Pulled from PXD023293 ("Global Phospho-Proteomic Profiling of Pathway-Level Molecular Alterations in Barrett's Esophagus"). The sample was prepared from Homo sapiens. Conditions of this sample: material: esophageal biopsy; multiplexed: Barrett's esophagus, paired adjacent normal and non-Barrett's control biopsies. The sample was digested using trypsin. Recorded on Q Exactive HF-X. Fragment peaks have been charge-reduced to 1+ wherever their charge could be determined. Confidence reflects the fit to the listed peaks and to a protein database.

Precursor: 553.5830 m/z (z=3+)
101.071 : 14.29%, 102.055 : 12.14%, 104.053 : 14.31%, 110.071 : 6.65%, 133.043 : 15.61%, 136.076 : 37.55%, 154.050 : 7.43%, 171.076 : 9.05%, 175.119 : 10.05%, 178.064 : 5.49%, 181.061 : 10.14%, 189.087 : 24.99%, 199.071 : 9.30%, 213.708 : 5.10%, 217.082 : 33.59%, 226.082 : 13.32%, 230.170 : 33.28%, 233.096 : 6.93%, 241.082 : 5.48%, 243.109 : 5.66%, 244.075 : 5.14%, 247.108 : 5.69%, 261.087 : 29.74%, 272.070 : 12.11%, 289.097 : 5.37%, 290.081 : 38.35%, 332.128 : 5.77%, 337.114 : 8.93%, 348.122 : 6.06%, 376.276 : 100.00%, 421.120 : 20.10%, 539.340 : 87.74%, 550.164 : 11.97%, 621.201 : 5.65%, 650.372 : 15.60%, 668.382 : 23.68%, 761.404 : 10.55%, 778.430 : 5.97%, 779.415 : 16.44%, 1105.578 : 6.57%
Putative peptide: C(+57.02)EMEAQNQEYK(+229.16) [99%]
PTMs: carbamidomethylation on C1 and a TMT 6/10/11-plex tag on K11; Formula: C65[13C]4H108N17[15N]O25S2; Calculated monoisotopic mass: 1657.7279 Da; Mass error: -0.4 ppm; Intensity explained: 68%; Cleavages seen: 7 of 10; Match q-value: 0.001; Protein match: Keratin, type I cytoskeletal 15 (KRT15, P19012); Location: 380-390; Order not shown by the fragments: C1-E2, Q6-Q8
Fragment annotation:
101.071 : 14.29% [imm. Q], 102.055 : 12.14% [imm. E], 104.053 : 14.31% [imm. M], 110.071 : 6.65% [none], 133.043 : 15.61% [a1], 136.076 : 37.55% [imm. Y], 154.050 : 7.43% [none], 171.076 : 9.05% [none], 175.119 : 10.05% [none], 178.064 : 5.49% [none], 181.061 : 10.14% [none], 189.087 : 24.99% [none], 199.071 : 9.30% [none], 213.708 : 5.10% [none], 217.082 : 33.59% [none], 226.082 : 13.32% [none], 230.170 : 33.28% [tag ion], 233.096 : 6.93% [none], 241.082 : 5.48% [none], 243.109 : 5.66% [int. QN], 244.075 : 5.14% [none], 247.108 : 5.69% [none], 261.087 : 29.74% [none], 272.070 : 12.11% [b2-H2O], 289.097 : 5.37% [none], 290.081 : 38.35% [b2], 332.128 : 5.77% [int. MEA], 337.114 : 8.93% [none], 348.122 : 6.06% [none], 376.276 : 100.00% [y1], 421.120 : 20.10% [b3], 539.340 : 87.74% [y2], 550.164 : 11.97% [b4], 621.201 : 5.65% [b5], 650.372 : 15.60% [y3-H2O], 668.382 : 23.68% [y3], 761.404 : 10.55% [none], 778.430 : 5.97% [y4-H2O], 779.415 : 16.44% [y4-NH3], 1105.578 : 6.57% [none]